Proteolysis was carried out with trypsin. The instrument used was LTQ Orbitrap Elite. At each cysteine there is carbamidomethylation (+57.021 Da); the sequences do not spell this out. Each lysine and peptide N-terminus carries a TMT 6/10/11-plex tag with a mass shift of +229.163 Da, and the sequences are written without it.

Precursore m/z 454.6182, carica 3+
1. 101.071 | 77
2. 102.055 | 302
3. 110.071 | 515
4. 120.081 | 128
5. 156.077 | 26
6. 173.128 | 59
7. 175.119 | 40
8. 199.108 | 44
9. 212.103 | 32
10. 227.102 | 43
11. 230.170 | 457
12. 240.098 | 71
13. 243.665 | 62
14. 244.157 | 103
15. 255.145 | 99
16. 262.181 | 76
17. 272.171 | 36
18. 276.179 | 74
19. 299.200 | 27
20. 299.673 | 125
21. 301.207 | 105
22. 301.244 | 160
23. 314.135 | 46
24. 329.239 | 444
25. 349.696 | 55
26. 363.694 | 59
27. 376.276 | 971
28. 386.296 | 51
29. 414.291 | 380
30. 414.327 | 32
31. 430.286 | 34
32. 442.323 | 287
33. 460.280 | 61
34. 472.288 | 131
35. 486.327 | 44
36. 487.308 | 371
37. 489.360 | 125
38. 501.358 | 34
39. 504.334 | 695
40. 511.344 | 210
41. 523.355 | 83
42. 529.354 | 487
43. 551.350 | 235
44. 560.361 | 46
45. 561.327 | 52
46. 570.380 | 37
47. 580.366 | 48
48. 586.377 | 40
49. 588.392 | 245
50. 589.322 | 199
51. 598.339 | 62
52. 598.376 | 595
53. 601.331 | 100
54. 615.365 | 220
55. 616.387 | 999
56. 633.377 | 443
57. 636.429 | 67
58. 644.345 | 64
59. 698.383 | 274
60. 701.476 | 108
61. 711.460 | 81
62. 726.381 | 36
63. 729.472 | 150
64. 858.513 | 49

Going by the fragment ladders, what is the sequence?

The neutral mass of the precursor (m/z 454.6182, 3+) is 1360.833 Da.

y-ion ladder, read starting at the C-terminus, from H2O plus a proton (19.018):
y1 376.276: +357.258 = K(+229.16)
y2 504.334: +128.058 = Q
y3 633.377: +129.043 = E
Intact peptide (MH+) less the final y ion: 728.46 = a gap that this step does not resolve

Reading from the N-terminal end, the b series starts at a proton (1.007):
b1 329.239: +328.232 = V with the terminal +229.16
b2 442.323: +113.084 = L/I
b3 529.354: +87.031 = S
b4 616.387: +87.033 = S
b5 729.472: +113.085 = L/I
b6 858.513: +129.041 = E
Last b ion to whole peptide (MH+, less water): 485.32 = a gap that could be K(+229.16) + Q

Spectrum assigned to VISSIEQK (calc. 1360.833 Da). Note that the steps do not separate L from I.

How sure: 0.98
Marked peaks: immonium Q (101.071), immonium E (102.055), cleaved tag (230.170), y2-NH3^2+ (244.157), a1 (301.244), b1 (329.239), y1 (376.276), a2 (414.327), b2 (442.323), y2-H2O (486.327), y2-NH3 (487.308), a3 (501.358), y2 (504.334), b3-H2O (511.344), b3 (529.354), a4 (588.392), b4-H2O (598.376), y3-H2O (615.365), b4 (616.387), y3 (633.377), a5 (701.476), b5-H2O (711.460), b5 (729.472), b6 (858.513)